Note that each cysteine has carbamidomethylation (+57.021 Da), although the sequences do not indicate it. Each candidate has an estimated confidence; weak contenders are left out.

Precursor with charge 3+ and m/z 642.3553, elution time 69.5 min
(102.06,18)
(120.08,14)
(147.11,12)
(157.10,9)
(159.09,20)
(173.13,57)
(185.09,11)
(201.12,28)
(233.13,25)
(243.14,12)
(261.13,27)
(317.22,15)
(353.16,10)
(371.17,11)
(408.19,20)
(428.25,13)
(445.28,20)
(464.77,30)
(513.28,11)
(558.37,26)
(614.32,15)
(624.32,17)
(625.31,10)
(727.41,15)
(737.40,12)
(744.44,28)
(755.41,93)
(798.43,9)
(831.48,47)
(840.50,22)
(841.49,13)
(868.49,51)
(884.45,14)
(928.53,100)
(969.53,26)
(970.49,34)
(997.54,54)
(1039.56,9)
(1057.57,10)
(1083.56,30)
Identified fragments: 147.11 (y1+); 317.22 (y3+); 445.28 (y4+); 558.37 (y5+); 744.44 (y6+); 831.48 (y7+); 928.53 (y8+); 464.77 (y8++); 1057.57 (y9+); 841.49 (y14++); 513.28 (b4+); 755.41 (b6+); 868.49 (b7+); 997.54 (b8+); 428.25 (y4-NH3+); 727.41 (y6-NH3+); 1039.56 (y9-H2O+); 624.32 (b5-H2O+); 737.40 (b6-H2O+); 102.06 (a1+); 840.50 (a7+); 157.10 (int(PS-CO)); 185.09 (int(PS)); 243.14 (int(LE)); 353.16 (int(PSW-H2O)); 371.17 (int(PSW)); 159.09 (imm W)
Leading candidate: ENRLEILEPSWLQGLK - secure, 99%
Mods: none
Error: +1.2 ppm
Explained intensity: 69%
Cleavages seen: 11 of 15
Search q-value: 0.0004

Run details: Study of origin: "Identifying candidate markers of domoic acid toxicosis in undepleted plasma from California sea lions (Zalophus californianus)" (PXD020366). Sample origin: Zalophus californianus. Sample conditions: material: plasma, undepleted. The protein sample was treated with trypsin for digestion. The mass spectrometer used for acquisition was Orbitrap Fusion Lumos.